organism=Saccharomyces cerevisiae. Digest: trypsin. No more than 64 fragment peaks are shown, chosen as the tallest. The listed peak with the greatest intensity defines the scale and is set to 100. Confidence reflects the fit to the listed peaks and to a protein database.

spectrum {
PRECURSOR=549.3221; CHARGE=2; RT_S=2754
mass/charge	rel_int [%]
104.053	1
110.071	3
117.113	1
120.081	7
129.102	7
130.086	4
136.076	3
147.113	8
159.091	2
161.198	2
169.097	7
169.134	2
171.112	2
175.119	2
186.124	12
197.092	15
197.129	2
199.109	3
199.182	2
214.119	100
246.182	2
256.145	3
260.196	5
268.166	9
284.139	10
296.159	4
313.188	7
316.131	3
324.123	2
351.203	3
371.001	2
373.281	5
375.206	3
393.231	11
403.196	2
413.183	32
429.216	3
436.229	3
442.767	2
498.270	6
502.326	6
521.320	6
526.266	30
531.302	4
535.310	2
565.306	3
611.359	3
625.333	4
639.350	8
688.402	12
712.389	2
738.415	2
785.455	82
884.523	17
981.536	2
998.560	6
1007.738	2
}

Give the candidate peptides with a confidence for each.
VNVPWEIIK (confidence 99%)

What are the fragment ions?
b2 (214.119), y6 (785.455), internal-PWE (413.183), internal-PWEI (526.266), y7 (884.523), b2-NH3 (197.092), a2 (186.124), y5 (688.402), y6^2 (393.231), internal-PW (284.139), y1 (147.113), internal-PWEII (639.350), y1-H2O (129.102), b3 (313.188), y8 (998.560), y4 (502.326), y2 (260.196), y3 (373.281), b3-NH3 (296.159), y1-NH3 (130.086), internal-PW-CO (256.145), internal-WE (316.131), internal-WEI (429.216), internal-VP (197.129), y8-NH3 (981.536), y7^2 (442.767), internal-VP-CO (169.134), imm. W (159.091)

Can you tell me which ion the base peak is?
mz=214.119; ion=b2; description=the first 2 residues (VN), charge 1+

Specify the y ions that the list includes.
y1, y2, y3, y4, y5, y6, y7 and y8.

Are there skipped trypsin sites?
The peptide contains none.

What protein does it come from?
Origin recognition complex subunit 5 (ORC5, P50874), residues 452 to 460.